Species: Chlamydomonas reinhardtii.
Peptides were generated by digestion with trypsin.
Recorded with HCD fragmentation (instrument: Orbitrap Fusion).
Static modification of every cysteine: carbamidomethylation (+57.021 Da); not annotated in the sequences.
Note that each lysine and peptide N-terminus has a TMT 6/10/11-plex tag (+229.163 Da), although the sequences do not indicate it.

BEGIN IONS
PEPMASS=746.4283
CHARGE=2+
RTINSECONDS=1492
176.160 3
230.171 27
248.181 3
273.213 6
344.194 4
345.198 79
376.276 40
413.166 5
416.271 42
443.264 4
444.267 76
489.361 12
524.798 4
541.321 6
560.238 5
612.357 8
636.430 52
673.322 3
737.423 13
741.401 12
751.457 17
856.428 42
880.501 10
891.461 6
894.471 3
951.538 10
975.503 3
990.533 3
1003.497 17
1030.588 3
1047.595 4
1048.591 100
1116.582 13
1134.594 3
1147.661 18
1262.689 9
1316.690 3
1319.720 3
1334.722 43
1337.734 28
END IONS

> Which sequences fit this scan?
DVPAEDFIK
Estimated probability: 99%
Other candidates: nothing close

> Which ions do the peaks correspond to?
- 1048.591: y7
- 345.198: b1
- 444.267: b2
- 636.430: y3
- 856.428: b6
- 416.271: a2
- 376.276: y1
- 230.171: intact tag
- 1147.661: y8
- 1003.497: b7
- 751.457: y4
- 737.423: prec-18^2
- 1116.582: b8
- 489.361: y2
- 741.401: b5
- 880.501: y5
- 951.538: y6
- 612.357: b4
- 541.321: b3
- 560.238: internal-PAEDF
- 413.166: internal-PAED
- 524.798: y7^2
- 975.503: a7
- 1030.588: y7-18
- 673.322: internal-PAEDFI

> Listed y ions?
y1, y2, y3, y4, y5, y6, y7 and y8.

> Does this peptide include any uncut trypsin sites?
Zero.